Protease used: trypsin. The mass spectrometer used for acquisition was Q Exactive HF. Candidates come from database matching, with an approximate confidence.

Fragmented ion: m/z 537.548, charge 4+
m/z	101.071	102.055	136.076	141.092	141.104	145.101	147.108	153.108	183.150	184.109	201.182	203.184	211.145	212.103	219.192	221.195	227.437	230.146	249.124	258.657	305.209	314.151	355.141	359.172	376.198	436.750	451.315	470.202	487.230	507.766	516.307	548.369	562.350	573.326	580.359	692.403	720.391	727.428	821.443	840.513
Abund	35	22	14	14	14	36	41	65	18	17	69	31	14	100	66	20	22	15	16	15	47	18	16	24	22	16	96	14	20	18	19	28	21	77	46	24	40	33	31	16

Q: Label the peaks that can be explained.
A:
  451.315 y_1
  580.359 y_2
  727.428 y_3
  840.513 y_4
  516.307 b_3
  573.326 b_4
  720.391 b_5
  821.443 b_6
  562.350 y_2-H2O
  692.403 a_5
  359.172 int(PNF)
  487.230 int(PNFQ)
  101.071 imm Q
  102.055 imm E
  305.209 whole tag

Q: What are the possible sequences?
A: (+304.21)-PGGGFTPNFQLFEK(+304.21) 99%

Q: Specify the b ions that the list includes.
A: b3, b4, b5 and b6.

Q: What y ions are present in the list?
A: y1, y2, y3 and y4.

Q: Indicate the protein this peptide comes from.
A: glutathione peroxidase (GPX3, A0A452FPN7), residues 127 to 140 (other genes whose proteins hold it: 2).

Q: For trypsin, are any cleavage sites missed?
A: No.